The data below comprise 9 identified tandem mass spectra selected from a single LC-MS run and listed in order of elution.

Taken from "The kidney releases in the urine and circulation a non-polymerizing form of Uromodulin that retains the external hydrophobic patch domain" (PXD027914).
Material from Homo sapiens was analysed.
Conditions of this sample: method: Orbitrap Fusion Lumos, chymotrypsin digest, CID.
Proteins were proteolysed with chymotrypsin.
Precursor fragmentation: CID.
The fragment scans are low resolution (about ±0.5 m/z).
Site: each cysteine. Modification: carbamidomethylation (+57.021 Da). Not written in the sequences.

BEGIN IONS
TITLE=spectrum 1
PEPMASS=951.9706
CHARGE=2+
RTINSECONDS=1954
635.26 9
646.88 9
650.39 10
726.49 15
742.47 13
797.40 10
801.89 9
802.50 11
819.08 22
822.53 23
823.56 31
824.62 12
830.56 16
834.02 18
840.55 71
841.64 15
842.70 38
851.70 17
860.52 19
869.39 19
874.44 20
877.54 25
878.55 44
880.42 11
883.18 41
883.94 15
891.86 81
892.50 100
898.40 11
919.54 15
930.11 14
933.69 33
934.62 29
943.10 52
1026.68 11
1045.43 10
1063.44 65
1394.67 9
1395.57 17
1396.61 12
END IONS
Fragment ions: b7 = 840.55, y9 = 1063.44, parent-H2O++ = 943.10, b7-NH3 = 823.56, y7 = 877.54, b7-H2O = 822.53, b14++ = 819.08, b7 iso1 = 841.64, b7-NH3 iso1 = 824.62, b8-NH3 = 880.42, b9 = 1026.68, y9-H2O = 1045.43
ID: RVRILSDGEHEQSETF, 90%
Formula: C80H127N25O29; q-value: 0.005; Species: Homo sapiens; Residues the ladder does not order: R1-D7, G8-E9, H10-E14, T15-F16

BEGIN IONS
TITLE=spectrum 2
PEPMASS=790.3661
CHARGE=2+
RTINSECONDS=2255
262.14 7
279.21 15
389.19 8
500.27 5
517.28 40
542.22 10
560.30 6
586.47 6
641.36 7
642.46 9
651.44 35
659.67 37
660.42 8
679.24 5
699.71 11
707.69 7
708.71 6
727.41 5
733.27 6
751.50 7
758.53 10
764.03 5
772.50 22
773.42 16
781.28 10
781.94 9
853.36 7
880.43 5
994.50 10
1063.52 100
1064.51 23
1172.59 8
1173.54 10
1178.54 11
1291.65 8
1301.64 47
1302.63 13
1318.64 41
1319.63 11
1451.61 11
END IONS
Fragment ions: y8 = 1063.52, b10 = 1301.64, b4 = 517.28, b10++ = 651.44, y8 iso1 = 1064.51, y2 = 279.21, b10 iso1 = 1302.63, y9 = 1178.54, y11 = 1451.61, parent-H2O++ = 781.28, b10-H2O++ = 642.46, b9 = 1172.59, y10 = 1291.65, y2-NH3 = 262.14, y6 = 853.36, a5 = 586.47, b4-NH3 = 500.27, b6 = 727.41, y5-H2O = 679.24
ID: KCIDPIRCEEPY, 99%
Formula: C67H106N18O22S2; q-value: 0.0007; Species: Homo sapiens; Residues the ladder does not order: P5-I6, R7-E9, P11-Y12

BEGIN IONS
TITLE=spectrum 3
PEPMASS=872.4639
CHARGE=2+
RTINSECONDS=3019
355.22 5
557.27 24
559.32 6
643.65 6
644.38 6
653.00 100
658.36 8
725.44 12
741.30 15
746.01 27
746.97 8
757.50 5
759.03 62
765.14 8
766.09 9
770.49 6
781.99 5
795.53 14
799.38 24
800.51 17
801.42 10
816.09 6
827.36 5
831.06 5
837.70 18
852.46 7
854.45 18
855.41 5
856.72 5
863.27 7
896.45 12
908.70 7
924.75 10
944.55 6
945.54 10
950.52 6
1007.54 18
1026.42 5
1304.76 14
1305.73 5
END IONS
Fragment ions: y12++ = 653.00, y14++ = 759.03, y9 = 1007.54, y12 = 1304.76, y6 = 725.44, y15++ = 816.09, b15++ = 770.49, y8 = 950.52, y12 iso1 = 1305.73
ID: LNPDPAEGPKPRPAVW, 90%
Formula: C80H122N22O22; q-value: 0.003; Species: Homo sapiens; Residues the ladder does not order: P3-D4, P5-E7, P9-K10, P11-V15

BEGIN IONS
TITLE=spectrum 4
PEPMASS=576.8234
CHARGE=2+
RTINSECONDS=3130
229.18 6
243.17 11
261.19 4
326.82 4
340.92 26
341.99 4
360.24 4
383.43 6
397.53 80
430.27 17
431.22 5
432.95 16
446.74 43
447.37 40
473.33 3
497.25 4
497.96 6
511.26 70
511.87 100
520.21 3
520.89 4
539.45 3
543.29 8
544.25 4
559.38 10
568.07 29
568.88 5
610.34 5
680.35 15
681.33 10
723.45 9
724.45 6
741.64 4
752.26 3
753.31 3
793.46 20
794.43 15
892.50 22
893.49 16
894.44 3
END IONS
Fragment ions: b7++ = 397.53, b9++ = 511.26, b8++ = 446.74, parent-H2O++ = 568.07, b6++ = 340.92, b8 = 892.50, b7 = 793.46, b4 = 430.27, b8 iso1 = 893.49, b6 = 680.35, y2-H2O = 243.17, y6 = 723.45, b5 = 543.29, b4 iso1 = 431.22, y5 = 610.34, y2 = 261.19, y3 = 360.24, b5 iso1 = 544.25, y4 = 473.33
ID: SRADIHLVEL, 99%
Formula: C50H85N15O16; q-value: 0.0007; Residues the ladder does not order: S1-D4

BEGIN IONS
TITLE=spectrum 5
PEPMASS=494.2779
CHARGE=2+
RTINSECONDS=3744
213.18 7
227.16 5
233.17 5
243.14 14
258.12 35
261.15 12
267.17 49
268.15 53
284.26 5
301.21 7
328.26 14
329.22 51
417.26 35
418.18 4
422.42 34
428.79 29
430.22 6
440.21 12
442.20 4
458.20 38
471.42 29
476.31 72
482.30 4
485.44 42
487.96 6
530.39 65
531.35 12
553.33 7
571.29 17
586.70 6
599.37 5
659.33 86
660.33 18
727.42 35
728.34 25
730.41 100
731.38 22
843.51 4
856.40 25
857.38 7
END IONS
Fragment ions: y6 = 730.41, y5 = 659.33, y4 = 530.39, b4 = 329.22, parent-H2O++ = 485.44, b5 = 458.20, b7 = 727.42, b3 = 258.12, y3 = 417.26, y7++ = 422.42, b8++ = 428.79, b8 = 856.40, y6 iso1 = 731.38, y5 iso1 = 660.33, b6 = 571.29, y2-H2O = 243.14, y4 iso1 = 531.35, b5-H2O = 440.21, y2 = 261.15, a4 = 301.21, b6-H2O = 553.33, b8 iso1 = 857.38, a5 = 430.22, y7 = 843.51, y3 iso1 = 418.18
ID: SGLAELREL, 99%
Formula: C42H74N12O15; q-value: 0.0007; Species: Homo sapiens; Residues the ladder does not order: S1-G2

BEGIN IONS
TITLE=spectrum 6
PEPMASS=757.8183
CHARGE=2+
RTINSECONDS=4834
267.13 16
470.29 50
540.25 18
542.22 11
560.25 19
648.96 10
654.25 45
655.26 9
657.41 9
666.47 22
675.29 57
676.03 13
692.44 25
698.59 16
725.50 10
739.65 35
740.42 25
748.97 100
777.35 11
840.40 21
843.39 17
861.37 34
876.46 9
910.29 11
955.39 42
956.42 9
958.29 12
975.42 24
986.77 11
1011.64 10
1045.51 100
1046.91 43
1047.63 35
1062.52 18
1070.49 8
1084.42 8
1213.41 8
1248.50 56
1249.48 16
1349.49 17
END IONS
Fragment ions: parent-H2O++ = 748.97, b6 = 675.29, b11 = 1248.50, y6 = 654.25, y8 = 955.39, b7 = 861.37, b8 = 975.42, y7 = 840.40, b5 = 560.25, y5 = 540.25, b9 = 1062.52, b7-H2O = 843.39, b12 = 1349.49, y2 = 267.13, b11 iso1 = 1249.48, b8-NH3 = 958.29, b5-H2O = 542.22, y8 iso1 = 956.42, y6 iso1 = 655.26, y10 = 1213.41, y9 = 1084.42
ID: TVTEEDWNSGETF, 99%
Formula: C65H91N15O27; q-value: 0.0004; Residues the ladder does not order: T1-T3, G10-E11

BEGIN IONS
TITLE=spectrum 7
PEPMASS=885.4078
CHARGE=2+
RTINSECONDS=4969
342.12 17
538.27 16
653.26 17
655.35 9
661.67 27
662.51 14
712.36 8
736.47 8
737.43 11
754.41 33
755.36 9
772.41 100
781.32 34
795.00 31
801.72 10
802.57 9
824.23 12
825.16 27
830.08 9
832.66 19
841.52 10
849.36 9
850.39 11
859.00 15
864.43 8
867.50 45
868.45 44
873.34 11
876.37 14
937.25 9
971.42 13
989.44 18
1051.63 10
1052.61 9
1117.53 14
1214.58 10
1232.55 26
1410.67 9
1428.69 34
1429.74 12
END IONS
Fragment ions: b12 = 1428.69, y6 = 781.32, b13++ = 795.00, b10 = 1232.55, b8 = 989.44, y2 = 342.12, y5 = 653.26, y4 = 538.27, b9 = 1117.53, b8-H2O = 971.42, b12 iso1 = 1429.74, b10-H2O = 1214.58, b12-H2O = 1410.67
ID: EFVDQEQLKDPVCY, 90%
Formula: C78H116N18O27S; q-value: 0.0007; Species: Homo sapiens; Residues the ladder does not order: E1-L8, P11-V12

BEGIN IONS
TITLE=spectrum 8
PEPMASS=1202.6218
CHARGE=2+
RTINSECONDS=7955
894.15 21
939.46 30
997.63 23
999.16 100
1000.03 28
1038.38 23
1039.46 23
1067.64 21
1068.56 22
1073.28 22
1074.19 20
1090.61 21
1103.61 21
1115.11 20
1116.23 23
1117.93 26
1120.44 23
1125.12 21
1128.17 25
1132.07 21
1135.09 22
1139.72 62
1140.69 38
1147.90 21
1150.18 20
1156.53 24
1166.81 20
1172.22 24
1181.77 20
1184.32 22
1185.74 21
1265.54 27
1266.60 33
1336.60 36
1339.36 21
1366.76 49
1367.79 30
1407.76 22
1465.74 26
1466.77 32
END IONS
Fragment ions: b11 = 1139.72, b14 = 1366.76, b11 iso1 = 1140.69, y13 = 1336.60, b14 iso1 = 1367.79, y8 = 939.46, y12 = 1265.54, b15 = 1465.74, y9 = 1038.38, b9 = 997.63, b10 = 1068.56, y14 = 1407.76
ID: TAQIVKDIQAAGGIVTAEDLNNY, 90%
Formula: C104H170N28O37; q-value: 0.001; Species: Homo sapiens; Residues the ladder does not order: T1-Q9, G12-I14, T16-Y23

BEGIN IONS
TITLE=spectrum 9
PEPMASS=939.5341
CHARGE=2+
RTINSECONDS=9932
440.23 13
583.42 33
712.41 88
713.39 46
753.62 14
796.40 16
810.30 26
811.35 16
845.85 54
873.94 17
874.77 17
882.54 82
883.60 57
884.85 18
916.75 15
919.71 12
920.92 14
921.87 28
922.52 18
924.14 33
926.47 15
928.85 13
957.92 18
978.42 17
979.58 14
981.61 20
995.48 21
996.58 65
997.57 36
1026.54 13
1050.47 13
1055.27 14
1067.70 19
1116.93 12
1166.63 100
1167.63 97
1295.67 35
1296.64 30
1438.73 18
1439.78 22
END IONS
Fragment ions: b13 = 1166.63, y7 = 712.41, y9 = 882.54, b11 = 996.58, y9 iso1 = 883.60, y7 iso1 = 713.39, b11 iso1 = 997.57, b14 = 1295.67, y6 = 583.42, b14 iso1 = 1296.64, y10 = 981.61, b12 = 1067.70, y15 = 1438.73, b9 = 796.40, b5 = 440.23
ID: GVVLAPDGSTVAVEPLLAGL, 90%
Formula: C85H144N20O27; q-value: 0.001; Species: Homo sapiens; Residues the ladder does not order: G1-A5, P6-S9, P15-L20